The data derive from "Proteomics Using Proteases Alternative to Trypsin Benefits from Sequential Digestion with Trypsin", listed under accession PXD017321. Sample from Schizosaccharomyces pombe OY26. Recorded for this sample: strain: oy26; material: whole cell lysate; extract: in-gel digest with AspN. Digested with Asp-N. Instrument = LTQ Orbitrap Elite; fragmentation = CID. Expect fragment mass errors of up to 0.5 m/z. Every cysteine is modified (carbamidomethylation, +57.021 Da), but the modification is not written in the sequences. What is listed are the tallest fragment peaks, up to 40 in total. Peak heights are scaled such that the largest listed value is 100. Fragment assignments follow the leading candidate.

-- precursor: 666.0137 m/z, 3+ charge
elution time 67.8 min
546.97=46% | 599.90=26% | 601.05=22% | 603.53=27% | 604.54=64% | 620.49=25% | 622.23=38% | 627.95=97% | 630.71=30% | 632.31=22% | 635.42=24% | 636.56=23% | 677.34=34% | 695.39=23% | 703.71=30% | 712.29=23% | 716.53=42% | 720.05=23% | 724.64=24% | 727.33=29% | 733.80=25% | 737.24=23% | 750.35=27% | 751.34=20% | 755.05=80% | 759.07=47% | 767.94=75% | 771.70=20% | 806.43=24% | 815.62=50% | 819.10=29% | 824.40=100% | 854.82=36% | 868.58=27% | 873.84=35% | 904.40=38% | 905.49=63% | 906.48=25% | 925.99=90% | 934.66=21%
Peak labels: 546.97 is y9++ | 604.54 is y10++ | 627.95 is y16+++ | 819.10 is b14++ | 824.40 is y14++ | 868.58 is b15++ | 904.40 is b8 | 905.49 is y15++
Possible peptides: {"DAYIGRLN(deam)GIYERNVNK": "medium, 80%", "DAYIGR(cit)LNGIYERNVNK": "very low, 5%"}
From protein: Glutathione reductase (pgr1, P78965); Organism: Schizosaccharomyces pombe; Measured neutral mass: 1995.019 Da